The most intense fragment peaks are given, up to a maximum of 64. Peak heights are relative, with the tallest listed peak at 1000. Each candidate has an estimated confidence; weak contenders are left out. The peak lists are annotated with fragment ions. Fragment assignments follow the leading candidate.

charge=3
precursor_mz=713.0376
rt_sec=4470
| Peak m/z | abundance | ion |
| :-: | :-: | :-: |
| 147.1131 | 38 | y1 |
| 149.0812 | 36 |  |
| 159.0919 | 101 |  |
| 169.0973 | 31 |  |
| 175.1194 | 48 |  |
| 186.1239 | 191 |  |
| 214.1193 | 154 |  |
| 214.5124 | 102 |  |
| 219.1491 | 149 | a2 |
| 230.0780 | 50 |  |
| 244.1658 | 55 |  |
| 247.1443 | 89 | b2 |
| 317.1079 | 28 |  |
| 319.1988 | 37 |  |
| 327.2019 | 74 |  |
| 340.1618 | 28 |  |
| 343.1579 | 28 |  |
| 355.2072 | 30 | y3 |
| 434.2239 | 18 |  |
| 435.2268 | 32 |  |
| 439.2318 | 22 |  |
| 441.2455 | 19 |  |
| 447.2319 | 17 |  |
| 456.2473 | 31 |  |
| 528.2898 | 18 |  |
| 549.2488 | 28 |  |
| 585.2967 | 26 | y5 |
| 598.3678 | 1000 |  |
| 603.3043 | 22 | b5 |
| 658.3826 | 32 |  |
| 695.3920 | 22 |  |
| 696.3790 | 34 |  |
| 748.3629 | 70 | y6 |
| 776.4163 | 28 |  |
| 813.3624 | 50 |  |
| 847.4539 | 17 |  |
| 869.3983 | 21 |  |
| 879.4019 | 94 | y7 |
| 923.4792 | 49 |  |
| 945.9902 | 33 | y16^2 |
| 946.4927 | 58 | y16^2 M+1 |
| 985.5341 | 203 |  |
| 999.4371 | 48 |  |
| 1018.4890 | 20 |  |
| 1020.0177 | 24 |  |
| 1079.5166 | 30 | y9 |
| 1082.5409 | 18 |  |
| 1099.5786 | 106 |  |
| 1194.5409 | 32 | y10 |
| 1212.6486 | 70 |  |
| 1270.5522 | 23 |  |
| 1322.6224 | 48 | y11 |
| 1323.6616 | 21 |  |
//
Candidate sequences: {"VFLENVIKDSIMYTEHAK": "99%"}
Modified residues: none
Monoisotopic mass: 2136.0925 Da
Intensity explained: 20%
Cleavages seen: 10 of 17
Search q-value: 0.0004
From protein: Histone H4 (PF3D7_1105000, Q8IIV2)
Protein positions: 61-78
Taxon: Plasmodium falciparum
Precursor neutral mass: 2136.091 Da
Another precursor seems to contribute: NVLNPTEALDALR (2+, m/z 713.39): 175.1194 y1, 214.1193 b2, 327.2019 b3, 441.2455 b4, 658.3826 y6, 985.5341 y9, 1099.5786 y10, 1212.6486 y11

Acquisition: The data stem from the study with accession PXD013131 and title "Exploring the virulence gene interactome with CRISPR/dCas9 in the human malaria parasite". The sample was taken from Plasmodium falciparum 3D7. Experimental condition: strain: 3D7. Cleavage enzyme: trypsin. Spectra were acquired by HCD fragmentation; the instrument was Q Exactive HF-X.